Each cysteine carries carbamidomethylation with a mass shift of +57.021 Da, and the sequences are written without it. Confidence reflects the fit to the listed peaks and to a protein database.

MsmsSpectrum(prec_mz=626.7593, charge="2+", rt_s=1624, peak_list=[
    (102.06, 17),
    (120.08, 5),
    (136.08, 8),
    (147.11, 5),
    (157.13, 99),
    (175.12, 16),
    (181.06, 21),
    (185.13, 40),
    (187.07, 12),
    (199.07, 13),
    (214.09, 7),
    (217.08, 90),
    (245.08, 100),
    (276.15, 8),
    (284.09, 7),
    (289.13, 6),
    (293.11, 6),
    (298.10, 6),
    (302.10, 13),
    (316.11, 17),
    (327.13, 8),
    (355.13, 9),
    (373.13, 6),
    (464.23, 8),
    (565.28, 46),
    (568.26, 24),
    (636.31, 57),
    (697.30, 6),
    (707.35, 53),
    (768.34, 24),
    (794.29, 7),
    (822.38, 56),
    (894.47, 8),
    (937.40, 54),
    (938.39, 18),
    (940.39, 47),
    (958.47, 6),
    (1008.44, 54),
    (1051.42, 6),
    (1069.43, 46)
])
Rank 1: DEADDAATSAMR
How sure: very strong, 99%
Mods: none
Chemical formula: C47H77N15O23S
Cleavages seen: 8 of 11
Fragment assignments:
245.08: b(2)
217.08: a(2)
636.31: y(6)
822.38: y(8)
1008.44: y(10)
937.40: y(9)
707.35: y(7)
565.28: y(5)
316.11: b(3)
102.06: imm. E
175.12: y(1)
302.10: int. ADD
187.07: int. AD
464.23: y(4)
373.13: int. ADDA
289.13: y(2)-NH3
298.10: b(3)-H2O
Probably mixed in: ALEGDAEYEEK [z=2] - y(1) 147.11, b(2) 185.13, y(2) 276.15, y(4) 568.26, y(5) 697.30, y(6) 768.34, y(8) 940.39, y(9) 1069.43

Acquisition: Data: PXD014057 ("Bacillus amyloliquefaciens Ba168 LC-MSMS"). The sample material stems from Bacillus amyloliquefaciens. The sample: strain: Ba168 (CGMCC 6462); material: culture supernatant proteins; medium: inorganic nitrogen medium (glucose, ammonium sulfate); time: 72 h; extract: ammonium sulfate precipitate, tryptic digest. For digestion, trypsin was used. Spectra were acquired on Q Exactive.